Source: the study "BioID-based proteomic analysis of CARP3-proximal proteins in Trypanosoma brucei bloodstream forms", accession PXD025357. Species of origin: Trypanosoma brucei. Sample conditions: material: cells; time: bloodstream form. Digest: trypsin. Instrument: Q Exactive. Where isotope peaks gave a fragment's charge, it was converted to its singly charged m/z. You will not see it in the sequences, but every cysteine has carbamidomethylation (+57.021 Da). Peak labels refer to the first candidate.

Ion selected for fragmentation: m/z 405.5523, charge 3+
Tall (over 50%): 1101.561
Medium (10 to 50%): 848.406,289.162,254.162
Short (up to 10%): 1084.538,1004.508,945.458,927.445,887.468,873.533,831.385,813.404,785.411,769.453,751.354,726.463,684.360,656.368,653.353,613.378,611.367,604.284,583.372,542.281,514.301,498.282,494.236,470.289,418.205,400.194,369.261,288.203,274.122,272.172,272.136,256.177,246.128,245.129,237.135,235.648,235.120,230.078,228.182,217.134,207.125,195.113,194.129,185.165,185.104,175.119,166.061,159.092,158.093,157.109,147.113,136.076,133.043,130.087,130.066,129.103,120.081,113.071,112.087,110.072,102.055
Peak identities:
175.119 y1 +R
289.162 y2 +N
418.205 y3 +E
604.284 y4 +W
751.354 y5 +F
848.406 y6 +P
1004.508 y7 +R
1101.561 y8 +P
611.367 b5
157.109 y1-H2O
158.093 y1-NH3
272.136 y2-NH3
400.194 y3-H2O
831.385 y6-NH3
1084.538 y8-NH3
542.281 y8-H2O^2
583.372 a5
217.134 int PF-CO
245.129 int PF
254.162 int PR
498.282 int PRPF
684.360 int PRPFW
813.404 int PRPFWE
102.055 imm(E)
112.087 imm(R-NH3)
120.081 imm(F)
159.092 imm(W)
Suggested sequence: LPRPFWENR, probability 99%
Formula: C57H83N17O13
Calculated mass: 1213.6356 Da
Mass error: -0.5 ppm
Backbone bonds with an ion: 8 of 8
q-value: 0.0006
Organism: Trypanosoma brucei
Residues the ladder does not order: none